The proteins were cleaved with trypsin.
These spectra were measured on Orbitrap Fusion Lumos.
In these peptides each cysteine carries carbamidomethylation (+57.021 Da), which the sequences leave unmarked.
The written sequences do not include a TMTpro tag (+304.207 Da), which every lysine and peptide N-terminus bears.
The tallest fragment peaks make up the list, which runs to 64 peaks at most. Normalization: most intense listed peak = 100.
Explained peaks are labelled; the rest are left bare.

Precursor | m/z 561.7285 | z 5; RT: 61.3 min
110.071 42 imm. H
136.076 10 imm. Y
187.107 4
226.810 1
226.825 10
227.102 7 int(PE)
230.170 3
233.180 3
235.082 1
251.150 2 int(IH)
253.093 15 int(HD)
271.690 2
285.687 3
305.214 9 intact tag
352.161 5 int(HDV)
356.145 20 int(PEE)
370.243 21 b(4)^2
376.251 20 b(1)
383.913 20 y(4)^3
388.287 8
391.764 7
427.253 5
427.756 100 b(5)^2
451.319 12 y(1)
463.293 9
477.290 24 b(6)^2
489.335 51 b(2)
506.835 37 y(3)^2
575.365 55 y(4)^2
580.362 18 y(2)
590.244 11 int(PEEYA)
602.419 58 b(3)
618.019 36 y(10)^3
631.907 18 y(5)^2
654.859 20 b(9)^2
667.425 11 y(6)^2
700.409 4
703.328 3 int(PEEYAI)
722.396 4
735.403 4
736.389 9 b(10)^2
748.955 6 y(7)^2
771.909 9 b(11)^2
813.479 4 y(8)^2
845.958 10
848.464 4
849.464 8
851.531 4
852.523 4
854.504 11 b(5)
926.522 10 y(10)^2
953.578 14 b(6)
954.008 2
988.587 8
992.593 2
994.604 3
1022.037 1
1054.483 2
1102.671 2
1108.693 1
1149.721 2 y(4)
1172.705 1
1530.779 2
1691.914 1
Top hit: ALIHDVPEEYAIHKEK
Match probability: 99%
Mods: only the fixed ones
Mass error: +0.3 ppm
Cleavages seen: 14 of 15
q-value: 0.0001
Observed mass: 2803.606 Da
Order taken from the database: P7-E8